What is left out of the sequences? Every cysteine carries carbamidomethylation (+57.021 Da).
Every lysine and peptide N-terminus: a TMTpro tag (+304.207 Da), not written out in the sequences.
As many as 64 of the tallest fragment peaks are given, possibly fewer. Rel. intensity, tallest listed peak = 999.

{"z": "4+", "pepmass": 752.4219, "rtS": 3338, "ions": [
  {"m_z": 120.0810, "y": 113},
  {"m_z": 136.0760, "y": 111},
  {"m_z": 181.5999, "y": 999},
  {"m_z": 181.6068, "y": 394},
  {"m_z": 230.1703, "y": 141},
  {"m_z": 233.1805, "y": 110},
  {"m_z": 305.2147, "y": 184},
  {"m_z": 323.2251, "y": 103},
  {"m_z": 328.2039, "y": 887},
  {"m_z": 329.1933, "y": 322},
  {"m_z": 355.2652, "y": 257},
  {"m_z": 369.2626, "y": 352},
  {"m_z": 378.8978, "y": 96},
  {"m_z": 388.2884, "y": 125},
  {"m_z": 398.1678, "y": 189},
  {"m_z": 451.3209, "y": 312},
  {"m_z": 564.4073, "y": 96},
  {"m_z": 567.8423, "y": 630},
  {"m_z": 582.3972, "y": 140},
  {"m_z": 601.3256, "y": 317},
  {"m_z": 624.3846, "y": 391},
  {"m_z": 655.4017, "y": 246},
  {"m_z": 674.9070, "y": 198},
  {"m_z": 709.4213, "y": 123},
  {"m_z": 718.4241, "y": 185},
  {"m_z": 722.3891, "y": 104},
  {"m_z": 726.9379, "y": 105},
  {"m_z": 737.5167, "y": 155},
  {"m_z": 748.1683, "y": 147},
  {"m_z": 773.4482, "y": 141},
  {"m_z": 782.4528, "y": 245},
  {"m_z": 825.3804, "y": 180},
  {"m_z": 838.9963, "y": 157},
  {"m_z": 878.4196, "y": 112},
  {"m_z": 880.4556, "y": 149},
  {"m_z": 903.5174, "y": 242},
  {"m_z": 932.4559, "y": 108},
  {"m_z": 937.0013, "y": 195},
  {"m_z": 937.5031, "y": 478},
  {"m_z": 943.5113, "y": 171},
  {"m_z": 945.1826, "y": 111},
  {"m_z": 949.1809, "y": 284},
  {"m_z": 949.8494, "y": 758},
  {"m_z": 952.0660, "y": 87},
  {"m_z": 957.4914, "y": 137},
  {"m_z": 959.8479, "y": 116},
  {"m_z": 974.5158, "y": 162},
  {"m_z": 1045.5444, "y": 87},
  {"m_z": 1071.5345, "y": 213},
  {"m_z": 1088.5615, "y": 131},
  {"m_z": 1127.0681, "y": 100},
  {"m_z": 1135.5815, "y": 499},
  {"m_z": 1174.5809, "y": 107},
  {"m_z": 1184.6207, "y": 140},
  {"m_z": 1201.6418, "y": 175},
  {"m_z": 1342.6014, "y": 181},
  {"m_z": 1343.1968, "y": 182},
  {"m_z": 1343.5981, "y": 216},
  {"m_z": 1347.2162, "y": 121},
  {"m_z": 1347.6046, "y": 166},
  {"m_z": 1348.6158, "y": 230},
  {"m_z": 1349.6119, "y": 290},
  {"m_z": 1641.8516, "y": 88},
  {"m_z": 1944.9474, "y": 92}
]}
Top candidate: KPANDITSQLEINFGDLGRPGR
Estimated probability: 99%
PTMs: only the fixed ones; Theoretical neutral mass: 3005.6544 Da; Error: +1.4 ppm; Matched intensity: 50%; Cleavages seen: 12 of 21; Protein: SERPINE1 mRNA-binding protein 1 (Serbp1, Q9CY58); Residues: 345-366; Species: Mus musculus
What each peak is:
  120.0810 Imm-F
  305.2147 cleaved tag
  328.2039 y6^2
  329.1933 y3
  369.2626 b1^2
  398.1678 internal PAND
  567.8423 b5^2
  601.3256 y11^2
  624.3846 b6^2
  655.4017 y6
  674.9070 b7^2
  709.4213 b8-18^2
  718.4241 b8^2
  722.3891 y13^2
  737.5167 b1
  748.1683 precursor-17^4
  773.4482 b9-18^2
  782.4528 b9^2
  838.9963 b10^2
  880.4556 y16^2
  903.5174 b11^2
  937.0013 y17^2
  957.4914 y9-17
  974.5158 y9
  1071.5345 y10-17
  1088.5615 y10
  1127.0681 y21-17^2
  1135.5815 y21^2
  1184.6207 y11-17
  1201.6418 y11

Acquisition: The biological source of the sample is Mus musculus. Sample conditions: multiplex: pooled TMTpro-16plex channels of mixed experimental conditions. Proteolysis was carried out with trypsin. Mass spectrometer Orbitrap Eclipse, fragmentation HCD.